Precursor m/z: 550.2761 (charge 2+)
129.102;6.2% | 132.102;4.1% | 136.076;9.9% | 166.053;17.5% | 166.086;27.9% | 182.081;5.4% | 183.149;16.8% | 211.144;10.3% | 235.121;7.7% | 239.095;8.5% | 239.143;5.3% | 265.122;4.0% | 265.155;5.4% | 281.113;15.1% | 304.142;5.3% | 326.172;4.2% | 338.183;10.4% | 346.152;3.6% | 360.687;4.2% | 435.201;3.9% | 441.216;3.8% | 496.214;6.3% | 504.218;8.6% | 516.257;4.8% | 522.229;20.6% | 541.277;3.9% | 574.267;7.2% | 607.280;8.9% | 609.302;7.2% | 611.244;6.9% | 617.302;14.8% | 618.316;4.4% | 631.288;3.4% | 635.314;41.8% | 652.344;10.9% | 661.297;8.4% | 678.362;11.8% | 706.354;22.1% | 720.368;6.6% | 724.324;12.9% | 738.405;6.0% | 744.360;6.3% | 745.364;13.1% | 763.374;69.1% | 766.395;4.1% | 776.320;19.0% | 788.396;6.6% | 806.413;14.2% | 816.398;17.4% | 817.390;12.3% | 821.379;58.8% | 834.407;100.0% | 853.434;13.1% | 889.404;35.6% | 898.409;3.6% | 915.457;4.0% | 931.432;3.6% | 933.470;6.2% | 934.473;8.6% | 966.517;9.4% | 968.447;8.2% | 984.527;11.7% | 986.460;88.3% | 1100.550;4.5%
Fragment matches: y1 +F = 166.086, y2 +D = 281.113, y5 +HGV = 574.267, y6 +S = 661.297, y7 +D = 776.320, y8 +L = 889.404, y9 +P = 986.460, b2 +LP = 211.144, b7 = 720.368, b7^2 = 360.687, b9 +VD = 934.473, y9-H2O = 968.447, a2 = 183.149, prec-H2O^2 = 541.277, int. PLD = 326.172, int. PLDSHG = 607.280
Best candidate: LPLDSHGVDF
P(correct): 0.99
Other candidates: n/a
Mass error: +2.8 ppm
Cleavages seen: 8 of 9
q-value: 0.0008
From protein: U3 small nucleolar RNA-associated protein 25 homolog (UTP25, Q68CQ4)
Residues: 504-513
Precursor neutral mass: 1098.538 Da
Order not shown by the fragments: H6-G7

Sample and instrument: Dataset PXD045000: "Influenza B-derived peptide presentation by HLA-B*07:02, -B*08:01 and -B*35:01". Source species: Homo sapiens. Recorded for this sample: strain: C1R.B*35:01; material: B-lymphoblastoid cells; genotype: transfected with HLA-B*35:01; treatment: uninfected; extract: HLA class I peptides immunopurified with W6/32 antibody; fraction: pool 2. The peptides went into the measurement without being digested by a protease. Data acquired on Q Exactive.